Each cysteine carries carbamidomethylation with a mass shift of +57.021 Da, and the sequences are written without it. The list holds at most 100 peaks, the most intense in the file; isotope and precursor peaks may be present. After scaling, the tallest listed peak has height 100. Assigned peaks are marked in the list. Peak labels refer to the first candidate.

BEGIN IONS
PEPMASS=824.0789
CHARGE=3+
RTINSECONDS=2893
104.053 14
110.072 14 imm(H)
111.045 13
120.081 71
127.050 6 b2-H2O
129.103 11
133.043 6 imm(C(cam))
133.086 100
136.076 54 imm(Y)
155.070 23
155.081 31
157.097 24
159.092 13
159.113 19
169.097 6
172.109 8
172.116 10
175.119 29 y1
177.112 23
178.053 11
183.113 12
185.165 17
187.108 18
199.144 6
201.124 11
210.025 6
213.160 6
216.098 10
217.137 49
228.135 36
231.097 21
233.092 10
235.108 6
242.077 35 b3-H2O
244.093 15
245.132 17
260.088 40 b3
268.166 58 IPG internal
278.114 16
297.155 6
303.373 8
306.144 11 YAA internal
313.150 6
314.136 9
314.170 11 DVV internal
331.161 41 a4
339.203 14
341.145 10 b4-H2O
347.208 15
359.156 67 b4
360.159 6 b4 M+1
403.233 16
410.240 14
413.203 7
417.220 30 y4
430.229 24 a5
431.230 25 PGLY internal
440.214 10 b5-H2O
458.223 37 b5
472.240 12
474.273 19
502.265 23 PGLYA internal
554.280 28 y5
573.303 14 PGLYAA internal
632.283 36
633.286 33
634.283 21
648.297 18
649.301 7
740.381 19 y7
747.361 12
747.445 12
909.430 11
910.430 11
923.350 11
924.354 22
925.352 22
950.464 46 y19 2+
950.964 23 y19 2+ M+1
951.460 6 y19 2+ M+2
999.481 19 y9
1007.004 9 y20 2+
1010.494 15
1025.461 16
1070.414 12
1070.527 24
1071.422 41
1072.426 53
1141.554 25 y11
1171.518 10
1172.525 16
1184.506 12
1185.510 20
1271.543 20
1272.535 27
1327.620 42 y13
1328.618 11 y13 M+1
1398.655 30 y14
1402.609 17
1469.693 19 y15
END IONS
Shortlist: {"GSDVVIPGLYAAGEAACVSVHGANR": "very high"}
Chemical formula: C105H168N32O35S
Precursor error: +3.2 ppm
Intensity explained: 40%
Bond coverage: 13 of 24
Measured neutral mass: 2469.215 Da

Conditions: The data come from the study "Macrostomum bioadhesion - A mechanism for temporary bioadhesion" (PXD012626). Sample origin: Macrostomum lignano. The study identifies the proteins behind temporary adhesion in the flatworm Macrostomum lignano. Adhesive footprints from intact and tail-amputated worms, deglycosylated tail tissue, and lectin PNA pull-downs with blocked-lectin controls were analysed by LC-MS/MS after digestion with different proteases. Conditions of this sample: strain: DV1; material: tail tissue; extract: deglycosylated. Proteins were cut into peptides with trypsin. Tandem mass spectra were obtained on Q Exactive by means of HCD fragmentation.